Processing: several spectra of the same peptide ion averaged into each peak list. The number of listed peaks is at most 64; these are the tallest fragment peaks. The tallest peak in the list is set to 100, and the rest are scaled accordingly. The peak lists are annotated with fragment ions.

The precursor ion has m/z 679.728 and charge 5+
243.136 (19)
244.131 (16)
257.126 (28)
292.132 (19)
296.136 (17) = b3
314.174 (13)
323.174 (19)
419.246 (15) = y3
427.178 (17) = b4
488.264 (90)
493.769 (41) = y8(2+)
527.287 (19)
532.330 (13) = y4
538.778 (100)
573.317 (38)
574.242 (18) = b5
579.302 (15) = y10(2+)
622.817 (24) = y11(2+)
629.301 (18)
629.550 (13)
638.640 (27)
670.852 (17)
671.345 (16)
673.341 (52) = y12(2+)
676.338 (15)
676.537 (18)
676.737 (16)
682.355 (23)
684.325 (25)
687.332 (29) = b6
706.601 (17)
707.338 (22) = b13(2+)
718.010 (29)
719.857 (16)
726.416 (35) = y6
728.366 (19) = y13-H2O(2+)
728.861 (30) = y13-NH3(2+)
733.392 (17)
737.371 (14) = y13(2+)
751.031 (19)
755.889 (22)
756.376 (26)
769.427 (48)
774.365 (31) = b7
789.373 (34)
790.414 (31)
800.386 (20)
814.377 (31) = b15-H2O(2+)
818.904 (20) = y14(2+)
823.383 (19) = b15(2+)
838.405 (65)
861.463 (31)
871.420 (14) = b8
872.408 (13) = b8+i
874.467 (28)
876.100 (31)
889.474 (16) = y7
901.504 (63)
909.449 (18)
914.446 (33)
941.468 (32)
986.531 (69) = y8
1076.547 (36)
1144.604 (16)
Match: ASHMFLSPDKNGQMTIYQTSGNPYGHIIMR
Est. probability: 0.99
Modified residues: none
Formula: C148H228N42O44S3
Order not shown by the fragments: A1-H3, D9-Q13, M14-T15, G21-N22, G25-H26, I28-R30

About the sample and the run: organism=Escherichia coli. The fragmentation method was HCD.